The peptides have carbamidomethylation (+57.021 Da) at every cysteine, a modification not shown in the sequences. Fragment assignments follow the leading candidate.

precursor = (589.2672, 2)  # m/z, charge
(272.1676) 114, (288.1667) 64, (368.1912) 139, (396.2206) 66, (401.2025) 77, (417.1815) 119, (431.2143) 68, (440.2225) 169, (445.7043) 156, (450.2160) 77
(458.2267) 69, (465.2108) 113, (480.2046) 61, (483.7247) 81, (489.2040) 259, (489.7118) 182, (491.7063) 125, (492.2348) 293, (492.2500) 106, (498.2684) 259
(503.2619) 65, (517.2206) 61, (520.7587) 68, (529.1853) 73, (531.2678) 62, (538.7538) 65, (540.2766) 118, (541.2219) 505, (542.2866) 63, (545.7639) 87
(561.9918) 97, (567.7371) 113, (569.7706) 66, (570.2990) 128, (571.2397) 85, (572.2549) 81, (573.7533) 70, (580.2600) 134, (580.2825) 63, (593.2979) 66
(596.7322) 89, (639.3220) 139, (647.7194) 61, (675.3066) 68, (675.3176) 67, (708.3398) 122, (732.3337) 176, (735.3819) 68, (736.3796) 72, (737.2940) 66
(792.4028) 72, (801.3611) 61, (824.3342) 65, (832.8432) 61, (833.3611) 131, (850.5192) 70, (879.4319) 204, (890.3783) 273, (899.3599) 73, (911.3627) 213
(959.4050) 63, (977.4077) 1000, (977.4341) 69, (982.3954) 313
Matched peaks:
y2+ +PR: 272.1676
y4+ +PE: 498.2684
y7+ +PGT[+79.9663]: 833.3611
y7++: 417.1815
y8+ +G: 890.3783
y9+ +S: 977.4077
y9++: 489.2040
y7-H3PO4+: 735.3819
y7-H3PO4++: 368.1912
y8-H3PO4+: 792.4028
y9-H3PO4+: 879.4319
y9-H2O+: 959.4050
y9-H3PO4++: 440.2225
y9-H2O++: 480.2046
precursor-H3PO4++: 540.2766
precursor-H2O++: 580.2600
Best match: TVSGPGT[+79.9663]PEPR
ID confidence: 0.99
Modified residues: phosphorylation on T7
Molecular formula: C46H77N14O20P
Monoisotopic mass: 1176.5176 Da
Matched intensity: 39%
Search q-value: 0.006
Protein match: Protein unc-45 homolog A (UNC45A, Q9H3U1)
Position in protein: 2-12
Taxon: Homo sapiens
Observed mass: 1176.520 Da
Order not fixed by the main ion series: T1-V2, P5-T7, P8-E9, P10-R11

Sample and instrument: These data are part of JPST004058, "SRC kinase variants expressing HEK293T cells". The sample was taken from Homo sapiens. Recorded for this sample: strain: HEK293T; material: cell lysate; extract: TiO2 phosphopeptide enrichment. The protease here was trypsin.